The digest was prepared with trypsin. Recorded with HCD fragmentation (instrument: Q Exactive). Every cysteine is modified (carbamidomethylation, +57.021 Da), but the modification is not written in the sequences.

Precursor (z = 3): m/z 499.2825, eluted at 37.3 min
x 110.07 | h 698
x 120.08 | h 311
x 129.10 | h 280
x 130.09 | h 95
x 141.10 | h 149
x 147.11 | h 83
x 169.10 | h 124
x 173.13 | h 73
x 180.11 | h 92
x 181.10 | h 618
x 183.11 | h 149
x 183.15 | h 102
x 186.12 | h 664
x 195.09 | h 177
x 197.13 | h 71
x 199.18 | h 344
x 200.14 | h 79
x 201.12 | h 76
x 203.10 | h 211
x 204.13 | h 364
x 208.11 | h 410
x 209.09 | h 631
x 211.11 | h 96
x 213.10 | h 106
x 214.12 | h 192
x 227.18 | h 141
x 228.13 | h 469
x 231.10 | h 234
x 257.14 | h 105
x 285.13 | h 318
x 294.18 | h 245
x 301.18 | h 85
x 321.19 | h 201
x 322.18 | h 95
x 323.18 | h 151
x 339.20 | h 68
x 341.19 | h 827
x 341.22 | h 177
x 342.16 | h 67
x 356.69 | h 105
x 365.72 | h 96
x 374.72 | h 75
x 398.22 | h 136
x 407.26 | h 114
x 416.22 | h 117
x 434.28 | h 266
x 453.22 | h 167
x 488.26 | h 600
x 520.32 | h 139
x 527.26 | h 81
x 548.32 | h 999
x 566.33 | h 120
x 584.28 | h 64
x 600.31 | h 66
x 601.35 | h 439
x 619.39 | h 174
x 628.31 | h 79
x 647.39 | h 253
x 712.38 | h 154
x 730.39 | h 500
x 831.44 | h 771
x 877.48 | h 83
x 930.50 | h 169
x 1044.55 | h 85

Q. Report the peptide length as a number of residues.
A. A total of 13 residues.

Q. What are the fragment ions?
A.
* 147.11 = y1+
* 204.13 = y2+
* 341.19 = y3+
* 488.26 = y4+
* 601.35 = y5+
* 301.18 = y5++
* 730.39 = y6+
* 831.44 = y7+
* 416.22 = y7++
* 930.50 = y8+
* 1044.55 = y9+
* 339.20 = b3+
* 566.33 = b5+
* 129.10 = y1-H2O+
* 130.09 = y1-NH3+
* 186.12 = y2-H2O+
* 323.18 = y3-H2O+
* 712.38 = y6-H2O+
* 356.69 = y6-H2O++
* 208.11 = b2-H2O+
* 209.09 = b2-NH3+
* 321.19 = b3-H2O+
* 322.18 = b3-NH3+
* 434.28 = b4-H2O+
* 548.32 = b5-H2O+
* 647.39 = b6-H2O+
* 877.48 = b8-H2O+
* 173.13 = int. VT-CO
* 183.11 = int. VT-H2O
* 195.09 = int. HG
* 199.18 = int. IL-CO
* 200.14 = int. LN-CO
* 201.12 = int. VT
* 203.10 = int. TE-CO
* 214.12 = int. NV
* 227.18 = int. IL
* 228.13 = int. LN
* 231.10 = int. TE
* 257.14 = int. FH-CO
* 285.13 = int. FH
* 341.22 = int. ILN
* 342.16 = int. FHG
* 398.22 = int. IFH
* 527.26 = int. EIFH
* 110.07 = Imm-H
* 120.08 = Imm-F

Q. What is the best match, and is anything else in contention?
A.
1. QPILNVTEIFHGK, 0.99